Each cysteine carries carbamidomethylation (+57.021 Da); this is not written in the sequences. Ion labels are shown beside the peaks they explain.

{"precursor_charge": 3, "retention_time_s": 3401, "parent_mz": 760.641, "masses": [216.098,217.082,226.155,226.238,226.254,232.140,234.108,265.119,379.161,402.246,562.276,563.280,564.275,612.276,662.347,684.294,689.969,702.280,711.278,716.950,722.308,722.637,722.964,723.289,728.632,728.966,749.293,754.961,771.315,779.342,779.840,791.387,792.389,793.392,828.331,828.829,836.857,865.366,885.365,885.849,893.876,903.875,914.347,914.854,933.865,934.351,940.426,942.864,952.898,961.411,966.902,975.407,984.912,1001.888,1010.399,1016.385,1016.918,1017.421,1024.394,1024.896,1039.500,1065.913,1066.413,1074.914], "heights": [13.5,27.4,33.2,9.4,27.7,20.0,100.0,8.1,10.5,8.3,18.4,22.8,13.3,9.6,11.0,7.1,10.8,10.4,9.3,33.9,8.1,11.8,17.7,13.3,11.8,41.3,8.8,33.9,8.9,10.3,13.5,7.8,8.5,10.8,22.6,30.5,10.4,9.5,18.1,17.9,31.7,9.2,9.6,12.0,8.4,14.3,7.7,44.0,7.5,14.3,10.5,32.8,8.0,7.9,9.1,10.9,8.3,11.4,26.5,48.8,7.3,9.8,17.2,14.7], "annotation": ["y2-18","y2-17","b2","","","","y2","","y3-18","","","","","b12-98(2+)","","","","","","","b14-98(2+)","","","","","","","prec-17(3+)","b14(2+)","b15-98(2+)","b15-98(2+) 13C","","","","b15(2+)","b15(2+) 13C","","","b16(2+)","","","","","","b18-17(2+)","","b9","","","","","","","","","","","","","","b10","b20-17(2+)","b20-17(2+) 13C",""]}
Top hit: KPGSDNGFHVS[Phospho]DYGNNGGYTN [85%]; something else [15%]
Molecular formula: C93H131N28O38P | Explained intensity: 35%

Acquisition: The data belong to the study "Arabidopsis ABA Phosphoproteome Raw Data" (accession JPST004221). Organism(s): Arabidopsis thaliana. Conditions of this sample: strain: Col-0; genotype: wild type; material: root; treatment: abscisic acid (ABA); dose: 50 µM; time: 0 min; extract: phosphopeptide enrichment (HAMMOC). Digestion: trypsin. Acquisition details: instrument Q Exactive, fragmentation HCD.